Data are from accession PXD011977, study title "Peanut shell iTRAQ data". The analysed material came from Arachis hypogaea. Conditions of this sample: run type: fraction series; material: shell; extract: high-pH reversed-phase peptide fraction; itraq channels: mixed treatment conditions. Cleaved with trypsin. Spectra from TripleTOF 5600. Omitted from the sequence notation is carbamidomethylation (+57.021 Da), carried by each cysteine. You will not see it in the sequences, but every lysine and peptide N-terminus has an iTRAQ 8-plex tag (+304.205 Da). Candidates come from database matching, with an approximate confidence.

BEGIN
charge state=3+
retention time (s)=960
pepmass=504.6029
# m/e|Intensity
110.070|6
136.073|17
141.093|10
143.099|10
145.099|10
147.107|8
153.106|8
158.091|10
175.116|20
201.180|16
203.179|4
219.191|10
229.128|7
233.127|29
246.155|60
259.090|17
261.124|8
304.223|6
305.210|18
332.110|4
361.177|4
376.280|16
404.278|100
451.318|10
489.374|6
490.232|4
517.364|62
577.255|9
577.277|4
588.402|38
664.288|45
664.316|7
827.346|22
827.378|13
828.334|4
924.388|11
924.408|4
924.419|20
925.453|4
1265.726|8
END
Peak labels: 175.116 y1, 246.155 y2, 361.177 y3, 490.232 y4, 577.255 y5, 664.288 y6, 827.346 y7, 924.408 y8, 404.278 b1, 517.364 b2, 588.402 b3, 158.091 y1-NH3, 229.128 y2-NH3, 376.280 a1, 489.374 a2, 233.127 int(PY-CO), 261.124 int(PY), 332.110 int(SED), 136.073 imm(Y), 305.210 whole tag
Proposed sequence: VLAPYSSEDAR
Match confidence: 0.99
PTMs: only the fixed ones
Elemental formula: C59[13C]7H106N17[15N]O22
Error: -4.3 ppm
Backbone bonds with an ion: 10 of 10
Observed mass: 1510.787 Da
Order not shown by the fragments: none